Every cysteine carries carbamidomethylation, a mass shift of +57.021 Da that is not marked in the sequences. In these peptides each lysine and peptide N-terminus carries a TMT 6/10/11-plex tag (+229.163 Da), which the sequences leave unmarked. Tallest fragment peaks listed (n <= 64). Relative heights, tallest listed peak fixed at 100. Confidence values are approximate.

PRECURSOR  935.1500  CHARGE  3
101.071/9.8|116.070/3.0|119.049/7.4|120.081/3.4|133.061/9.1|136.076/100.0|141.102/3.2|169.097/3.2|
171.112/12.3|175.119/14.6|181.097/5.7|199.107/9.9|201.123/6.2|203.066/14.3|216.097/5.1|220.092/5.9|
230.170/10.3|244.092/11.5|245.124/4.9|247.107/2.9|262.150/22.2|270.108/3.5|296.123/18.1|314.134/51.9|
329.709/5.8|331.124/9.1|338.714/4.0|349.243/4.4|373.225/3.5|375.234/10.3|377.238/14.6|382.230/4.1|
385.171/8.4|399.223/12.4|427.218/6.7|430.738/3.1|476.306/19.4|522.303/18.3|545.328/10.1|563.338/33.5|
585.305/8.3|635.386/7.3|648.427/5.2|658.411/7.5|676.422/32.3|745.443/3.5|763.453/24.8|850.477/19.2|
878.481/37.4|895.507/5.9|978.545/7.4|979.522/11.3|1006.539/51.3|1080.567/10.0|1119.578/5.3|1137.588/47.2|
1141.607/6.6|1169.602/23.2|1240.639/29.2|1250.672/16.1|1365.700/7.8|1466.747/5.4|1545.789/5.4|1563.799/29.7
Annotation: 175.119 is y1 +R; 262.150 is y2 +S; 375.234 is y3 +I; 522.303 is y4 +F; 635.386 is y5 +I; 382.230 is y6++ +Q; 850.477 is y7 +S; 979.522 is y8 +E; 1080.567 is y9 +T; 1137.588 is y10 +G; 1250.672 is y11 +I; 1365.700 is y12 +D; 1466.747 is y13 +T; 1563.799 is y14 +P; 377.238 is b1 +F; 476.306 is b2 +V; 563.338 is b3 +S; 676.422 is b4 +I; 763.453 is b5 +S; 878.481 is b6 +D; 1006.539 is b7 +Q; 1169.602 is b8 +Y; 1240.639 is b9 +A; 245.124 is y2-NH3; 373.225 is y6-H2O++; 1119.578 is y10-H2O; 1545.789 is y14-H2O; 545.328 is b3-H2O; 658.411 is b4-H2O; 745.443 is b5-H2O; 349.243 is a1; 648.427 is a4; 978.545 is a7; 1141.607 is a8; 141.102 is internal AP-CO; 169.097 is internal AP; 171.112 is internal IG; 181.097 is internal PT-H2O; 199.107 is internal PT; 201.123 is internal SI; 203.066 is internal SD; 216.097 is internal SQ; 244.092 is internal DQ; 296.123 is internal PTD-H2O; 314.134 is internal PTD; 331.124 is internal SDQ; 385.171 is internal APTD; 427.218 is internal PTDI; 101.071 is Imm-Q; 120.081 is Imm-F; 136.076 is Imm-Y; 230.170 is cleaved tag
Candidates:
1) FVSISDQYAPTDIGTESQIFISR (very high)
Mods: only the fixed ones
Calculated mass: 2802.4279 Da
Error: +0.1 ppm
Intensity explained: 92%
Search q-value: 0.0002
From protein: Rab GDP dissociation inhibitor (GDI2, A0A669DZS6)
Measured neutral mass: 2802.428 Da
Residues whose order the peaks leave open: none

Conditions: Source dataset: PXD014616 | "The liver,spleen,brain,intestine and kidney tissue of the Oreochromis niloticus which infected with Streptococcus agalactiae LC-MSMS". Organism of origin: Oreochromis niloticus niloticus. Tissue lysis in urea/SDS, reduction, alkylation, trypsin digestion, TMT labelling, pooling, high-pH reversed-phase fractionation, then nanoLC C18 with Q Exactive MS/MS (m/z 350-1300). The sample: fraction: 10. Enzymatic digestion was performed using trypsin. Fragmentation: HCD; instrument: Q Exactive.